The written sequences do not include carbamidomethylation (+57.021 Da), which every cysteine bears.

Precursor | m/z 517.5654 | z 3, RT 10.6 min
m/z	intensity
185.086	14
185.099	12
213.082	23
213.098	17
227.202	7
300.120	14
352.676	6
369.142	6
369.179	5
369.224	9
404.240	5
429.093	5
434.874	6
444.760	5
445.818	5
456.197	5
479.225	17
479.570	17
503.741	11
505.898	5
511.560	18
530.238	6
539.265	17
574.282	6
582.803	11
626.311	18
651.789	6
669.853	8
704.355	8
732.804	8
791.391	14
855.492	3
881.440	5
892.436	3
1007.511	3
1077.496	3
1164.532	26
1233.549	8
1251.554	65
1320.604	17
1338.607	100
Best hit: DPSSSANTSHYQTR
Match probability: 99%
Modifications: none | Molecular formula: C62H95N21O26 | Calculated mass: 1549.6757 Da | Share of listed intensity explained: 62% | Backbone bonds with an ion: 9 of 13 | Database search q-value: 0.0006 | Measured neutral mass: 1549.674 Da
Ions assigned: {"300.120": "b3", "352.676": "y5^2+", "369.142": "b4-H2O", "479.225": "y13^3+", "503.741": "y8^2+", "511.560": "p-H2O^3+", "530.238": "HYQT internal", "539.265": "y9^2+", "704.355": "y5", "791.391": "y6", "892.436": "y7", "1077.496": "y9", "1164.532": "y10", "1233.549": "y11-H2O", "1251.554": "y11", "1320.604": "y12-H2O", "1338.607": "y12"}

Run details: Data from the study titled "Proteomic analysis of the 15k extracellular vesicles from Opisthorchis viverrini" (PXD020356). Organism: Opisthorchis viverrini. Peptides were produced with trypsin as the protease. Instrument = TripleTOF 6600.